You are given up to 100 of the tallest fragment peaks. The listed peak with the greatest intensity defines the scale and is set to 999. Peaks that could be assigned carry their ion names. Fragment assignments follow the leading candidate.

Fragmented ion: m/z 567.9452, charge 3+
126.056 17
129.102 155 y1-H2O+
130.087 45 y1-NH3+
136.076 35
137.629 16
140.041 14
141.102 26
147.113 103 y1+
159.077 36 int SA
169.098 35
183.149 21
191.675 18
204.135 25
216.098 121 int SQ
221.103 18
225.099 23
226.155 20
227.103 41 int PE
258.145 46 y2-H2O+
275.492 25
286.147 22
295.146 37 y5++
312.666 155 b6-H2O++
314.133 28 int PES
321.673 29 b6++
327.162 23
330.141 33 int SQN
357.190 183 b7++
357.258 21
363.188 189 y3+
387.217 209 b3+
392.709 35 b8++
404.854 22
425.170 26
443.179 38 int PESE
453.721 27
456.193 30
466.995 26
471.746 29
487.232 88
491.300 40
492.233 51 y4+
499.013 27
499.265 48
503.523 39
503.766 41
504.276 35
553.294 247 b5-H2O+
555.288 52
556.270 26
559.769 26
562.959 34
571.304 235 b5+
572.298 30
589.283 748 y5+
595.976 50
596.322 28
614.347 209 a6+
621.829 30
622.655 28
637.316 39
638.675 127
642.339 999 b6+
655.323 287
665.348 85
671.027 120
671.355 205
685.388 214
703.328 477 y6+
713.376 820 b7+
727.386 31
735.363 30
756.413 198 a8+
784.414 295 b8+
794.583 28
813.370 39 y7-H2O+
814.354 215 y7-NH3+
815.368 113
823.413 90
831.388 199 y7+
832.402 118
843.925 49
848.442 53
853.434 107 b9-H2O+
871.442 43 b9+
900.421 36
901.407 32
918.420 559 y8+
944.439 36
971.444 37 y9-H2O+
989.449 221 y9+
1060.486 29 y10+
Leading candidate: RMVPSAAASQNPESEK
How sure: 0.99
Other possibilities: nothing close
Theoretical neutral mass: 1700.8152 Da | Mass error: -0.8 ppm | Cleavages seen: 11 of 15 | Protein match: Serine protease FAM111A (FAM111A, Q96PZ2) | Protein positions: 271-286 | Measured neutral mass: 1700.814 Da

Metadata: In terms of species, the sample is from Homo sapiens. Recorded for this sample: strain: U2OS; treatment: hydroxyurea; time: 2 h; extract: His10-SUMO-2 conjugate purification (denaturing). Cleavage enzyme: trypsin. Note that fragmentation was by HCD.